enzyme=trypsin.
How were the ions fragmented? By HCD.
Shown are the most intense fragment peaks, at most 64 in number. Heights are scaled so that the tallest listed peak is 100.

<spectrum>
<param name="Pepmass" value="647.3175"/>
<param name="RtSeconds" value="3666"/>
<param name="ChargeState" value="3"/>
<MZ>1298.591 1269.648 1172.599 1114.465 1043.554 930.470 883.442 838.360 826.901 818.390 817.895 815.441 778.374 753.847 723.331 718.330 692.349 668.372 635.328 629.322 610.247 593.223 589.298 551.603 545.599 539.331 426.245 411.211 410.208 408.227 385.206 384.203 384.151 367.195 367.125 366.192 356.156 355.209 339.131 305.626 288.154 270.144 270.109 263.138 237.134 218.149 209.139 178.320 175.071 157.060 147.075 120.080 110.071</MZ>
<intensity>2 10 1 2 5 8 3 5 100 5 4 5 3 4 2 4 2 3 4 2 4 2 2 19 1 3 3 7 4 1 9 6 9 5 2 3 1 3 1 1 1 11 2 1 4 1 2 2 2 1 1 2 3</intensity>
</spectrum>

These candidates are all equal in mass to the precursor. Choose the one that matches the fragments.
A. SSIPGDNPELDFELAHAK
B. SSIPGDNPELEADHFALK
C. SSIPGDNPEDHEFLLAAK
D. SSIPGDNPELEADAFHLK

A fits best. b and y ions matched: 19 for A, 12 for B, 12 for C and 12 for D.

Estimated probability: 0.99
Matched peaks:
- y15²⁺, 826.901
- y15³⁺, 551.603
- b3-H2O, 270.144
- y11, 1269.648
- b4, 385.206
- internal-PGDN, 384.151
- y8, 930.470
- b4-H2O, 367.195
- y15-NH3²⁺, 818.390
- y9, 1043.554
- y7, 815.441
- y15-H2O²⁺, 817.895
- y11²⁺, 635.328
- internal-PGDNPE, 610.247
- y5, 539.331
- y14²⁺, 778.374
- y16²⁺, 883.442
- y3, 355.209
- y4, 426.245
- immonium H, 110.071
- y6, 668.372
- b2, 175.071
- y16³⁺, 589.298
- internal-PGD, 270.109
- y12²⁺, 692.349
- immonium F, 120.080
- y10, 1172.599
- y2, 218.149
- b2-H2O, 157.060
- y7²⁺, 408.227
- b3, 288.154
- a2, 147.075